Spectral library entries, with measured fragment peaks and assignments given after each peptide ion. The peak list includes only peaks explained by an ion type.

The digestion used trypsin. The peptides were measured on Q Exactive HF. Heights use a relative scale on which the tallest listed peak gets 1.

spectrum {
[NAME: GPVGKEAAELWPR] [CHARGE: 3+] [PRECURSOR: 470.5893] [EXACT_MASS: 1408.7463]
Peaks
(127.087) 0.45 a2
(155.082) 0.77 b2
(159.092) 0.50 imm(W)
(175.119) 1.00 y1
(272.172) 0.81 y2
(571.341) 0.45 y4
(971.497) 0.42 y8
}
Match confidence: near certain

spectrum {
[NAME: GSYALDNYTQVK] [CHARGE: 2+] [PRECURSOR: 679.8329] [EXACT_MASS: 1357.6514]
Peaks
(129.102) 0.36 y1-H2O
(130.086) 0.06 y1-NH3
(136.076) 1.00 imm(Y)
(147.113) 0.12 y1
(157.133) 0.06 int(AL-CO)
(185.129) 0.03 int(AL)
(207.113) 0.07 int(YA-CO)
(223.108) 0.05 int(SY-CO)
(230.078) 0.04 int(DN)
(230.114) 0.06 int(TQ)
(235.109) 0.05 int(YA)
(246.181) 0.07 y2
(251.102) 0.05 int(SY)
(278.114) 0.04 int(NY)
(290.113) 0.25 b3-H2O
(308.125) 0.12 b3
(329.185) 0.04 int(TQV)
(351.168) 0.04 a4
(357.214) 0.05 y3-NH3
(361.151) 0.04 b4-H2O
(379.161) 0.06 b4
(475.288) 0.12 y4
(638.345) 0.05 y5
(752.394) 0.07 y6
(867.422) 0.11 y7
(980.501) 0.09 y8
(1051.537) 0.05 y9
}
Match confidence: near certain

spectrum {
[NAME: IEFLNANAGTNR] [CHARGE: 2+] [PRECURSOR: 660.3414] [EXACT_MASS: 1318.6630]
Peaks
(120.081) 1.00 imm(F)
(175.119) 0.94 y1
(215.139) 0.70 a2
(243.134) 0.99 b2
(390.204) 0.27 b3
(632.304) 0.72 y6
(703.348) 0.39 y7
(817.393) 0.70 y8
(930.471) 0.31 b9
(1077.537) 0.30 y10
}
Match confidence: near certain